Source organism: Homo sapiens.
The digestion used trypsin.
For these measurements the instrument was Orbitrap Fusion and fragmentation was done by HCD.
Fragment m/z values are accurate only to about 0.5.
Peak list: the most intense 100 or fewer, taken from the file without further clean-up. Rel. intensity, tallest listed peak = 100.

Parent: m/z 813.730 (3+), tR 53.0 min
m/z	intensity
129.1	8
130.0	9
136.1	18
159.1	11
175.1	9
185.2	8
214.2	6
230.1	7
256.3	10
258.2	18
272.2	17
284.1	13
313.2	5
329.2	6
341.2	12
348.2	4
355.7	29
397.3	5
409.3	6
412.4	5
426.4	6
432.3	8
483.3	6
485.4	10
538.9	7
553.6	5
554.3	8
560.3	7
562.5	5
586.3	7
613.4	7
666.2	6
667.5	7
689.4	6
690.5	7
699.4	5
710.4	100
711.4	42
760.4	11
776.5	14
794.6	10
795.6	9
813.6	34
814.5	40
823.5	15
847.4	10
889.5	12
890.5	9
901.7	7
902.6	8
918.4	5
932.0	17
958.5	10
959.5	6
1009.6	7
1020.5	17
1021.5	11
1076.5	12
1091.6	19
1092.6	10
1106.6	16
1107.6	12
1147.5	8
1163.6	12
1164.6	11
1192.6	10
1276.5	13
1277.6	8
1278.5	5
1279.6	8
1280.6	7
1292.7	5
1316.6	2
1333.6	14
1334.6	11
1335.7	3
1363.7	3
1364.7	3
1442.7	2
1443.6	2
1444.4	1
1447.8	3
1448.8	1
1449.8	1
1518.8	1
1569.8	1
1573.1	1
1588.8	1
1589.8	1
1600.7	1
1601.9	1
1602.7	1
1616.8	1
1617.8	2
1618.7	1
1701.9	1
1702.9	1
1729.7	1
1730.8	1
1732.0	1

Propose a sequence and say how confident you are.
AWAAEHGAGPQAEGPWLPGFHPR
Chance of being right: 99%
Not ruled out: -

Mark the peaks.
W immonium at 159.1, y1 at 175.1, a2 at 230.1, b2 at 258.2, y2 at 272.2, b3 at 329.2, y6 2+ at 355.7, y3 at 409.3, y7 2+ at 412.4, b9 2+ at 426.4, b11 2+ at 538.9, y5 at 613.4, b6 at 666.2, b14 2+ at 667.5, y6 at 710.4, y6 isotope at 711.4, y7 at 823.5, y8 at 1009.6, y19 2+ at 1020.5, b11 at 1076.5, y21 2+ at 1091.6, y9 at 1106.6, y9 isotope at 1107.6, b12 at 1147.5, y10 at 1163.6, y10 isotope at 1164.6, b13 at 1276.5, b13 isotope at 1277.6, y11 at 1292.7, b14 at 1333.6, b14 isotope at 1334.6, y12 at 1363.7, y12 isotope at 1364.7, y14 at 1588.8, y14 isotope at 1589.8, b16 at 1616.8, b17 at 1729.7

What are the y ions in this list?
y1, y2, y3, y5, y6, y7, y8, y9, y10, y11, y12, y14, y19 and y21.